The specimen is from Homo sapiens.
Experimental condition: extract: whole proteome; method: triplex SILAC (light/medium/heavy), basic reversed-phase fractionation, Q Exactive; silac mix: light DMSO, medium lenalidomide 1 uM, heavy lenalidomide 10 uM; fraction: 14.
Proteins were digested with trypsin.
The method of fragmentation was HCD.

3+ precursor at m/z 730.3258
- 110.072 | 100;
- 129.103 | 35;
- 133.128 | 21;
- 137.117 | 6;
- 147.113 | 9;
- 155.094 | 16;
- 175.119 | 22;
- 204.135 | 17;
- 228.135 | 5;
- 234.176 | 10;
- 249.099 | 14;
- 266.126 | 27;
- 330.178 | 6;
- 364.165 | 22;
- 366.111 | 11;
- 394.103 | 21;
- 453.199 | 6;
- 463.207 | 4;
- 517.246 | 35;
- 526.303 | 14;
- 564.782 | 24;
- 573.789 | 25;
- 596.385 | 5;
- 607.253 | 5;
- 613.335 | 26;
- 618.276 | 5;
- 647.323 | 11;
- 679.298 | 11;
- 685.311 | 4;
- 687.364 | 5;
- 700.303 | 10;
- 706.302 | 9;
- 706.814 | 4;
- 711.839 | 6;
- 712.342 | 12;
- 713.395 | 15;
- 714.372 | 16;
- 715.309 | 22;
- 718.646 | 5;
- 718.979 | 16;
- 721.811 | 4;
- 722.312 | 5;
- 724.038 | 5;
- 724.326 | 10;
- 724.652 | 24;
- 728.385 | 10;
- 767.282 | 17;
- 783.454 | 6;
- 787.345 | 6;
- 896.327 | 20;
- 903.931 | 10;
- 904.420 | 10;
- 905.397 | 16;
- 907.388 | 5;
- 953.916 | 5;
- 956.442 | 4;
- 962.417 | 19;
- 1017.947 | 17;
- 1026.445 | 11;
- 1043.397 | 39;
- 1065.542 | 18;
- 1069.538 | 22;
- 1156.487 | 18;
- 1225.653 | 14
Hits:
#1 HQNTHTGEKLFEC(cam)NEC(cam)GK (99%)
Modified residues: carbamidomethylation on C13 and carbamidomethylation on C16; Monoisotopic mass: 2187.9426 Da; Cleavages seen: 12 of 17; Protein match: Zinc finger protein OZF (ZNF146, Q15072); Residues whose order the peaks leave open: N3-H5, T6-E8, N14-E15
Marked peaks: 110.072 is immonium H | 129.103 is y1-H2O | 147.113 is y1 | 204.135 is y2 | 249.099 is b2-NH3 | 266.126 is b2 | 364.165 is y3 | 453.199 is b8++ | 463.207 is b4-H2O | 517.246 is b9++ | 564.782 is b10-H2O++ | 573.789 is b10++ | 607.253 is y5 | 618.276 is b5 | 647.323 is b11++ | 711.839 is b12++ | 724.326 is parent-H2O+++ | 724.652 is parent-NH3+++ | 767.282 is y6 | 896.327 is y7 | 905.397 is b8 | 953.916 is y16-NH3++ | 962.417 is y16++ | 1017.947 is y17-NH3++ | 1026.445 is y17++ | 1043.397 is y8 | 1156.487 is y9